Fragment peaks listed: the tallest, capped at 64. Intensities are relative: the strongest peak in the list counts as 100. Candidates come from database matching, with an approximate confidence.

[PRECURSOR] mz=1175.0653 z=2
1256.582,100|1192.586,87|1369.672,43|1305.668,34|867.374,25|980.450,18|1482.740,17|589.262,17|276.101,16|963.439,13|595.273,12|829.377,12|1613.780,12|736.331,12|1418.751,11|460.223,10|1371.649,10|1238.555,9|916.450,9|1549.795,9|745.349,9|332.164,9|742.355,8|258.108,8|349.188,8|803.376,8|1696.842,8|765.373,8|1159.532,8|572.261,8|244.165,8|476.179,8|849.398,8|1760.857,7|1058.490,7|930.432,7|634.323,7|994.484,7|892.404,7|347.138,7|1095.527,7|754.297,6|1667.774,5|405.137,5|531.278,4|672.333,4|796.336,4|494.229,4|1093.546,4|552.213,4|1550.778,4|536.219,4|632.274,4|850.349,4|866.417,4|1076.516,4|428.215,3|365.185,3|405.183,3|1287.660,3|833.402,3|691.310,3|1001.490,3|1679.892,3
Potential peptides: {"LAM[Oxidation]QEFMILPTGATSFTEAM[Oxidation]K": "99%"}
Mods: oxidation on M3 and oxidation on M20; Calculated mass: 2348.1102 Da; Error: +2.5 ppm; Share of listed intensity explained: 82%; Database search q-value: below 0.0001; Precursor neutral mass: 2348.116 Da; Residues whose order the peaks leave open: L1-M3, G12-A13, A19-K21
Annotated peaks:
y3+ 365.19
y4+ 494.23
y5+ 595.27
y6+ 742.36
y7+ 829.38
y8+ 930.43
y10+ 1058.49
y11+ 1159.53
y12+ 1256.58
y13+ 1369.67
y14+ 1482.74
y15+ 1613.78
y16+ 1760.86
b3+ 332.16
b4+ 460.22
b5+ 589.26
b6+ 736.33
b7+ 867.37
b8+ 980.45
b9+ 1093.55
y5-CH4SO+ 531.28
y7-CH4SO+ 765.37
y10-CH4SO+ 994.48
y11-CH4SO+ 1095.53
y12-CH4SO+ 1192.59
y12-H2O+ 1238.56
y13-CH4SO+ 1305.67
y14-CH4SO+ 1418.75
y15-CH4SO+ 1549.80
b6-CH4SO+ 672.33
b7-CH4SO+ 803.38
b7-NH3+ 850.35
b8-NH3+ 963.44
b9-NH3+ 1076.52
int(QE) 258.11
int(M[Oxidation]Q) 276.10
int(AM[Oxidation]Q) 347.14
int(PTGAT) 428.22
int(AM[Oxidation]QE) 476.18
int(QEFM) 536.22
int(M[Oxidation]QEF) 552.21

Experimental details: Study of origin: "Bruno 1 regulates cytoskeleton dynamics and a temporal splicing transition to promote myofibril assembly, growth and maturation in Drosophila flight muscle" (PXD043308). Species of origin: Drosophila melanogaster. Sample details: material: flight muscle. Digestion was done with trypsin. Spectra were recorded on Q Exactive HF using HCD fragmentation.